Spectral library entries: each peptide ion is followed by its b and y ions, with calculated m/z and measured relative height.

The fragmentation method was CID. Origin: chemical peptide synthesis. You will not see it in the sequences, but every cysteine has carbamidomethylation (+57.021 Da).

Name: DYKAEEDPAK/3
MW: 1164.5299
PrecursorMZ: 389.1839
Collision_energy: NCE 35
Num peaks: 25
147.113 10 y1
158.105 9 y3²⁺
215.618 8 y4²⁺
218.150 4 y2
279.098 27 b2
280.140 7 y5²⁺
304.140 16 b5²⁺
315.203 87 y3
344.661 6 y6²⁺
368.661 26 b6²⁺
380.180 30 y7²⁺
407.193 3 b3
426.175 41 b7²⁺
430.230 28 y4
444.227 100 y8²⁺
474.701 5 b8²⁺
478.230 5 b4
510.219 5 b9²⁺
525.759 71 y9²⁺
559.272 19 y5
607.272 10 b5
688.315 1 y6
736.315 4 b6
759.352 4 y7
851.342 2 b7

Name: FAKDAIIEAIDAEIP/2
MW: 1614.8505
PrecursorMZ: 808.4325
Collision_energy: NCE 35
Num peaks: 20
429.234 7 y4
533.272 2 b5
594.319 3 b11²⁺
629.838 7 b12²⁺
646.356 14 b6
657.345 2 y6
694.359 100 b13²⁺
728.383 6 y7
734.898 2 y14²⁺
750.901 85 b14²⁺
759.440 20 b7
857.425 3 y8
888.483 9 b8
959.520 6 b9
970.509 3 y9
1072.604 14 b10
1187.631 3 b11
1258.668 4 b12
1387.710 23 b13
1500.794 8 b14

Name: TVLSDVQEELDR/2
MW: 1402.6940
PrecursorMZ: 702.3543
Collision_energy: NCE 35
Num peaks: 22
201.123 3 b2
290.146 8 y2
314.207 7 b3
401.239 3 b4
403.230 10 y3
516.266 8 b5
532.273 11 y4
545.754 3 y9²⁺
602.296 100 y10²⁺
615.335 13 b6
651.830 2 y11²⁺
661.315 22 y5
743.393 7 b7
789.374 38 y6
872.436 10 b8
888.442 17 y7
1001.479 6 b9
1003.469 20 y8
1090.501 55 y9
1114.563 7 b10
1203.585 54 y10
1229.590 5 b11

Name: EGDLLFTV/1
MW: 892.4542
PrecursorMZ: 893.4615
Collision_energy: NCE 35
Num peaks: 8
302.098 2 b3
366.202 1 y3
415.182 7 b4
479.286 4 y4
528.266 44 b5
592.370 3 y5
675.335 100 b6
776.383 81 b7

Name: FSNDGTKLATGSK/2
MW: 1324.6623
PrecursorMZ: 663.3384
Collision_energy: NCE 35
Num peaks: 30
234.145 8 y2
235.108 7 b2
288.671 2 y6²⁺
291.166 38 y3
349.151 2 b3
352.719 1 y7²⁺
392.214 70 y4
403.243 2 y8²⁺
432.217 5 b8²⁺
463.251 85 y5
464.178 12 b4
489.267 49 y10²⁺
518.259 4 b10²⁺
521.199 2 b5
546.770 100 b11²⁺
576.335 91 y6
590.286 73 b12²⁺
622.247 6 b6
704.430 4 y7
750.342 28 b7
805.478 1 y8
862.499 3 y9
863.426 40 b8
934.463 34 b9
977.526 26 y10
1035.510 25 b10
1091.569 34 y11
1092.532 19 b11
1178.601 8 y12
1179.564 14 b12

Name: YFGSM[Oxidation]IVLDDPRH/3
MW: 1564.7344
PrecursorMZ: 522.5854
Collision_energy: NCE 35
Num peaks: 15
205.119 2 y3²⁺
311.139 9 b2
312.178 2 y2
376.688 2 y6²⁺
409.231 8 y3
482.764 1 y8²⁺
556.282 1 y9²⁺
599.798 2 y10²⁺
628.309 100 y11²⁺
639.284 4 y5
701.843 13 y12²⁺
705.840 2 b12²⁺
715.312 3 b6
752.369 5 y6
814.380 2 b7

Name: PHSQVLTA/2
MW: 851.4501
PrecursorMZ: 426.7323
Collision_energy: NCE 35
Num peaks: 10
191.103 56 y2
235.119 2 b2
304.187 19 y3
331.685 10 b6²⁺
382.208 100 b7²⁺
403.255 8 y4
450.210 6 b4
549.278 33 b5
662.362 100 b6
763.410 10 b7

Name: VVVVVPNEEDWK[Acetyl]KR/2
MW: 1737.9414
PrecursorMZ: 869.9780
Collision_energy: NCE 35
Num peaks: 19
298.213 10 b3
397.281 19 b4
496.349 7 b5
573.781 1 y8²⁺
622.307 26 y9²⁺
659.399 9 y4
671.841 13 y10²⁺
721.375 11 y11²⁺
770.910 13 y12²⁺
774.426 3 y5
820.444 1 y13²⁺
903.468 3 y6
1032.511 2 y7
1080.557 2 b10
1146.554 2 y8
1243.607 100 y9
1342.675 13 y10
1441.743 4 y11
1540.812 1 y12